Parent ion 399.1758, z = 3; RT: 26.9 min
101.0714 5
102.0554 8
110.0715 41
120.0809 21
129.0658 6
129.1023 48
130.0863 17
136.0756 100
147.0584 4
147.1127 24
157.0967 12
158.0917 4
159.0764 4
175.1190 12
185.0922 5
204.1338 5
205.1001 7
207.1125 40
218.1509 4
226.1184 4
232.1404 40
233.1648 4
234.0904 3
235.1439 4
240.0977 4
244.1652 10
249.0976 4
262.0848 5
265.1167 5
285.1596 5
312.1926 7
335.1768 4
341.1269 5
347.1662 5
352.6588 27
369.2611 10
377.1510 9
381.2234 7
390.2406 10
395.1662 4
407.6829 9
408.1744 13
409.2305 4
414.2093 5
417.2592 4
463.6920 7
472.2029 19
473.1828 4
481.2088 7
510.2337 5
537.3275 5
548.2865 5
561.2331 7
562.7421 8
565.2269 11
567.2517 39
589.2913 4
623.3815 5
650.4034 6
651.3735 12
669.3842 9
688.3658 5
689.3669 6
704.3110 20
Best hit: AYEQHGYDGR (99%)
PTMs: none | Precursor mass error: +0.1 ppm | Matched intensity: 53% | Bonds covered: 8 of 9 | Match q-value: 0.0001 | Neutral mass: 1194.506 Da
Fragment matches: immonium Q = 101.0714 | immonium E = 102.0554 | immonium H = 110.0715 | immonium Y = 136.0756 | y1-NH3 = 158.0917 | y1 = 175.1190 | a2 = 207.1125 | y2 = 232.1404 | y3 = 347.1662 | y6²⁺ = 352.6588 | int EQH = 395.1662 | y7-H2O²⁺ = 407.6829 | y7-NH3²⁺ = 408.1744 | y8-H2O²⁺ = 472.2029 | y8²⁺ = 481.2088 | y4 = 510.2337 | y9²⁺ = 562.7421 | y5 = 567.2517 | y6 = 704.3110

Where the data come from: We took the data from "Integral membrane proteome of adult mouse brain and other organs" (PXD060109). The sample was taken from Mus musculus. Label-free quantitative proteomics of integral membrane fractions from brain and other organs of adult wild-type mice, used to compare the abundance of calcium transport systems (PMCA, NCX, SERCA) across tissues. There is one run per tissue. Proteins were proteolysed with trypsin.